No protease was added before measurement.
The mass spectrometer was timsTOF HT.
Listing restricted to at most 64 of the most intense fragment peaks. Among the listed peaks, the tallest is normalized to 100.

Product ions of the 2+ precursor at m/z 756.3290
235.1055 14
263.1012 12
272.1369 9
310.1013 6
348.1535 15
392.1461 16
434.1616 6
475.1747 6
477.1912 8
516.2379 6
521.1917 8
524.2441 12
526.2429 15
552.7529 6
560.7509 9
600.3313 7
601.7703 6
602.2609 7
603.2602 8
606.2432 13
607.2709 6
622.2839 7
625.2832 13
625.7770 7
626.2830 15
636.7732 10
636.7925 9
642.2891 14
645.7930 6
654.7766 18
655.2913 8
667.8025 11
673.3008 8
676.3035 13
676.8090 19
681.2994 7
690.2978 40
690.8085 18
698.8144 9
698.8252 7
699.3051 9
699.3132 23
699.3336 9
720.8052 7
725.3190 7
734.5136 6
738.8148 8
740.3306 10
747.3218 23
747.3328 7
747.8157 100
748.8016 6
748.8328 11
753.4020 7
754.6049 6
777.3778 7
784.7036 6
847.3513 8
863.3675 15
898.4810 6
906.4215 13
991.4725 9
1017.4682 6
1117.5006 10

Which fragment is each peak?
235.1055	a2
263.1012	b2
348.1535	y4
392.1461	b3
477.1912	y5
521.1917	b4
560.7509	y10²⁺
602.2609	b10-H2O²⁺
606.2432	y6
625.2832	y11²⁺
654.7766	b11²⁺
681.2994	b12-H2O²⁺
690.2978	b12²⁺
698.8144	y12²⁺
747.3218	precursor-H2O²⁺
747.8157	precursor-NH3²⁺
777.3778	b6
863.3675	y8
906.4215	b7
991.4725	y9
1017.4682	b8-H2O

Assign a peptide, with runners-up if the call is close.
1. DFEEKKEEEGSAN (prob. 99%)

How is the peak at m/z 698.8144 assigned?
m/z 698.8144 is y12²⁺: the last 12 residues (FEEKKEEEGSAN), charge 2+.